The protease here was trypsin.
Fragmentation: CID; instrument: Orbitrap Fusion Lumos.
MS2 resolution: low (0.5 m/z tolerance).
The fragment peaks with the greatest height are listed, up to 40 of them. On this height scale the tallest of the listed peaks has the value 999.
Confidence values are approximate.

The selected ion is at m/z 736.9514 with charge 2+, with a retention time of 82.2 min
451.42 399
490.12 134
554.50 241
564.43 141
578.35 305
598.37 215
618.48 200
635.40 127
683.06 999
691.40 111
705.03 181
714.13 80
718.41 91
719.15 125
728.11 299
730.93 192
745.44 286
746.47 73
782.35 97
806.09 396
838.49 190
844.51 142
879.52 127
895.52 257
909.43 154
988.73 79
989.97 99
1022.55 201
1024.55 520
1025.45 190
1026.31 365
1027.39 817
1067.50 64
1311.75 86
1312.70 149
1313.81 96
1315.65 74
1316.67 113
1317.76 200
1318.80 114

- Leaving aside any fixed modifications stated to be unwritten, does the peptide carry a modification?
  Reportable modification: yes; a TMTpro tag on the N-terminus and a TMTpro tag on K8.

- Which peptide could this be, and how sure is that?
  [+304.2071]-TGDLFAIK[+304.2071] (confident, 99%)

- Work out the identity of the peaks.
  [(451.42, "y1"), (564.43, "y2"), (635.40, "y3"), (782.35, "y4"), (895.52, "y5"), (1067.50, "y7"), (578.35, "b3"), (691.40, "b4"), (838.49, "b5"), (909.43, "b6"), (1022.55, "b7"), (618.48, "y3-NH3"), (728.11, "precursor-H2O++")]

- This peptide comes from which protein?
  Serine/threonine-protein kinase TBK1 (TBK1, Q9UHD2), residues 31 to 38.

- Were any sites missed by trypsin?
  Zero.